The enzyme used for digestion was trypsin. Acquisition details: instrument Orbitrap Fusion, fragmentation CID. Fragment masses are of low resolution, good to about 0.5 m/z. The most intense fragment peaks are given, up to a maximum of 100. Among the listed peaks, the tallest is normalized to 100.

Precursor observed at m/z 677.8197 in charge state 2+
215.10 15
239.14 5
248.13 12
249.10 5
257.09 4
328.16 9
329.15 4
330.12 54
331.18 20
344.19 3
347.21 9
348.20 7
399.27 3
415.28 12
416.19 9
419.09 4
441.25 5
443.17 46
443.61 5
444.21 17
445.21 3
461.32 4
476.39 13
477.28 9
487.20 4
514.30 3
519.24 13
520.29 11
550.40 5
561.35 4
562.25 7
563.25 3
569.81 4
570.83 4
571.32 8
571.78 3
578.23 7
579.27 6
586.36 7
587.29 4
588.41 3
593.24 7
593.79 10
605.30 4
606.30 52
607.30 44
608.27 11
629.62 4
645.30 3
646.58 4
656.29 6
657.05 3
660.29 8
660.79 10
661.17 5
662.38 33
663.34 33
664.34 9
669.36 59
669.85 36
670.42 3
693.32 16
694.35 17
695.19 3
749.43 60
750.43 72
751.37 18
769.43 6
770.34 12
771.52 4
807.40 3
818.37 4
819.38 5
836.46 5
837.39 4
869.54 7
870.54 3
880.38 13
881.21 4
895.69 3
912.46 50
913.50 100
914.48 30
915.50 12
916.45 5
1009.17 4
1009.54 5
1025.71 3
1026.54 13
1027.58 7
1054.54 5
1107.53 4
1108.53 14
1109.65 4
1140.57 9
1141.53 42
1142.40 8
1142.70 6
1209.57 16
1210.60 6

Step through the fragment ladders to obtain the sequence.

The precursor ion (m/z 677.8197, charge 2+) has a neutral mass of 1353.625 Da.

y fragments, read from the C-terminus, starting with one water and one proton (19.018):
y2 248.13: +229.11 = a gap that may be D + N, or K/Q + T (this step gives no order)
y3 347.21: +99.08 = V
y4 476.39: +129.18 = E
y5 605.30: +128.91 = E
y6 662.38: +57.08 = G
y7 749.43: +87.05 = S
y8 912.46: +163.03 = Y
y10 1140.57: +228.11 = a gap that may be D + L/I, or E + V, or M + P, or N + N (this step gives no order)
The whole peptide (MH+) lies 214.06 above the last y ion, matching a gap that may be D + V, or L/I + T (this step gives no order)

b fragments, read from the N-terminus, starting with one proton (1.007):
b2 215.10: +214.09 = a gap that may be D + V, or L/I + T (this step gives no order)
b3 330.12: +115.02 = D
b4 443.17: +113.05 = L/I
b5 606.30: +163.13 = Y
b6 693.32: +87.02 = S
b7 750.43: +57.11 = G
b 1107.53: +357.10 = a gap (residues unknown)
Between the last b ion and the whole peptide (MH+ - H2O): 229.09 = a gap that may be D + N, or K/Q + T (this step gives no order)

So far the sequence reads (214.09 Da)DLYSGEEV(229.11 Da), with masses in place of the unread parts. L stands for leucine or isoleucine, which have the same mass.

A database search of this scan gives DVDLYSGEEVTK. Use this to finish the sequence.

The gap of 214.09 is DV, calculated 214.095.
The gap of 229.11 is TK, calculated 229.143.
The peptide's calculated mass is 1353.630 Da.

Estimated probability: 99%
Peak annotations: 215.10 [b2], 248.13 [y2], 330.12 [b3], 347.21 [y3], 415.28 [a4], 443.17 [b4], 476.39 [y4], 578.23 [a5], 605.30 [y5], 606.30 [b5], 645.30 [y6-NH3], 662.38 [y6], 693.32 [b6], 749.43 [y7], 750.43 [b7], 751.37 [b7 13C], 912.46 [y8], 1107.53 [b10], 1140.57 [y10]